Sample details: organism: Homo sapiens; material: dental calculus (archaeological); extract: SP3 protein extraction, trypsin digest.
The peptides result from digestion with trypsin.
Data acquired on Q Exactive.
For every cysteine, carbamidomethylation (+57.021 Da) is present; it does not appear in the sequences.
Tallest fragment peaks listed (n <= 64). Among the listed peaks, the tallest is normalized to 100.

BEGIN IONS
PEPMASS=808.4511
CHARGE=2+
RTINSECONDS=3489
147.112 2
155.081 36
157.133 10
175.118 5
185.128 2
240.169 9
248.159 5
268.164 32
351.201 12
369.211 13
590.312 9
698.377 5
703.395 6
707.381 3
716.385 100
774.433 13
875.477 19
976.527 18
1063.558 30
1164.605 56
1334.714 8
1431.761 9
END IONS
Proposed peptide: AIPGITSTTALNDLTK
Est. probability: 0.99
Modified residues: none | Chemical formula: C70H122N18O25 | Calculated mass: 1614.8829 Da | Cleavages seen: 11 of 15 | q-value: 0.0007 | Measured neutral mass: 1614.888 Da
Matched peaks: y1+ (147.112); internal PG (155.081); a2+ (157.133); b2+ (185.128); y2+ (248.159); internal IPG (268.164); internal PGIT (369.211); y5+ (590.312); y6+ (703.395); y14-H2O++ (707.381); y14++ (716.385); y7+ (774.433); y8+ (875.477); y9+ (976.527); y10+ (1063.558); y11+ (1164.605); y13+ (1334.714); y14+ (1431.761)